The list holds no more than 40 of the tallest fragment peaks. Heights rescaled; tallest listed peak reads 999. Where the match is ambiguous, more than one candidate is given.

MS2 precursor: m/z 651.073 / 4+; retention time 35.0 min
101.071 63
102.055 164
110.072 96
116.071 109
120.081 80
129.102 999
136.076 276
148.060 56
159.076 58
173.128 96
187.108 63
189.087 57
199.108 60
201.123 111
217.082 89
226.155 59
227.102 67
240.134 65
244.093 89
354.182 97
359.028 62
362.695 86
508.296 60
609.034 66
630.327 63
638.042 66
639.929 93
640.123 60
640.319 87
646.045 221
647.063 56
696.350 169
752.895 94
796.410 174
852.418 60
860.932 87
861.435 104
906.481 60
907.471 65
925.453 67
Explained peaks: y7 (906.481) | y11++ (696.350) | y12++ +L (752.895) | y13++ +S (796.410) | y14++ +E (860.932) | y15++ +E (925.453) | y1-H2O (129.102) | y10-NH3++ (630.327) | y14-NH3++ (852.418) | imm Q (101.071) | imm E (102.055) | imm Y (136.076) | y14++ isotope (861.435)
Peptide candidates:
* KMKNSYEESLDQLETMKRENK: 90%
Modified residues: none | Theoretical neutral mass: 2600.2574 Da | Backbone bonds with an ion: 6 of 20 | Precursor neutral mass: 2600.263 Da | Order taken from the database: K1-Y6, D11-E14, T15-K21

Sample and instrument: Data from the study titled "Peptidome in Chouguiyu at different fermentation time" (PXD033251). Sample organism: Siniperca chuatsi. Sample conditions: material: fermented fish (Chouguiyu); treatment: spontaneous fermentation; time: 8 days fermentation; extract: peptide extract (0.01 M HCl, ethanol deproteinised). There was no protease digestion in this experiment. Instrument: Q Exactive HF (fragmentation by HCD).